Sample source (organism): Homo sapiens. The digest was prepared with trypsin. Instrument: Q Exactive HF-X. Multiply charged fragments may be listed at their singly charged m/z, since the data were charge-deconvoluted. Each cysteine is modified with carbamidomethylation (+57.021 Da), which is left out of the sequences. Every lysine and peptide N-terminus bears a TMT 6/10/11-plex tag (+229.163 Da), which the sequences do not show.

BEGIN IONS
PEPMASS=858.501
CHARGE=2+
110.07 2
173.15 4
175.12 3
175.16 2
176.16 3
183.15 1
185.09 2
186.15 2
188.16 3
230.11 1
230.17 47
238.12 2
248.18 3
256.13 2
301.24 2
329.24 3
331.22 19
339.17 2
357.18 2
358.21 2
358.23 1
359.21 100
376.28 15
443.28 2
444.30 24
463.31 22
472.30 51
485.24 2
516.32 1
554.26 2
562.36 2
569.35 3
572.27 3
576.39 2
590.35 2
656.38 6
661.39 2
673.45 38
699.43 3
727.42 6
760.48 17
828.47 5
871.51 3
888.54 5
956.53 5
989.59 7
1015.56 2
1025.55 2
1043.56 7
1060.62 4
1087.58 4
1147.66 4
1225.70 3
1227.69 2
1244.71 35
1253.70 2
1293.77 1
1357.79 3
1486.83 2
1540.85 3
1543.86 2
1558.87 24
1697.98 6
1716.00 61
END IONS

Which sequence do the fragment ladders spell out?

The precursor m/z of 858.501 at charge 2+ translates to a neutral mass of 1714.987 Da.

Start at 19.018 (water plus a proton) and follow the y series from the C-terminus:
y1 376.28: +357.26 = K(+229.16)
y2 463.31: +87.03 = S
y3 576.39: +113.08 = L/I
y4 673.45: +97.06 = P
y5 760.48: +87.03 = S
y6 888.54: +128.06 = Q
y7 989.59: +101.05 = T
y8 1060.62: +71.03 = A
y9 1147.66: +87.04 = S
y10 1244.71: +97.05 = P
y11 1357.79: +113.08 = L/I
Mass difference, last y ion to MH+: 358.20 = E with the terminal +229.16

We read the b series from the N-terminus, starting from a proton (1.007):
b1 359.21: +358.20 = E with the terminal +229.16
b2 472.30: +113.09 = L/I
b3 569.35: +97.05 = P
b4 656.38: +87.03 = S
b5 727.42: +71.04 = A
b6 828.47: +101.05 = T
b7 956.53: +128.06 = Q
b8 1043.56: +87.03 = S
b10 1253.70: +210.14 = a gap that could be L/I + P
Taking water and the last b ion from MH+ leaves 444.28 = a gap that could be K(+229.16) + S

It matches EIPSATQSPISK, which is 1714.987 Da by calculation. The mass differences alone cannot distinguish L from I.

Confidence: 99%
Ions assigned:
359.21: b1
1716.00: parent
472.30: b2
230.17: tag ion
673.45: y4
1244.71: y10
444.30: a2
463.31: y2
331.22: a1
760.48: y5
376.28: y1
1043.56: b8
989.59: y7
727.42: b5
656.38: b4
956.53: b7
828.47: b6
888.54: y6
1147.66: y9
1060.62: y8
1225.70: a10
1357.79: y11
699.43: a5
569.35: b3
572.27: internal-PSATQS
871.51: y6-NH3
256.13: internal-PSA
357.18: internal-PSAT
485.24: internal-PSATQ
185.09: internal-PS
1015.56: a8
1227.69: y10-NH3
238.12: internal-PSA-H2O
1253.70: b10
1025.55: b8-H2O
576.39: y3
230.11: internal-TQ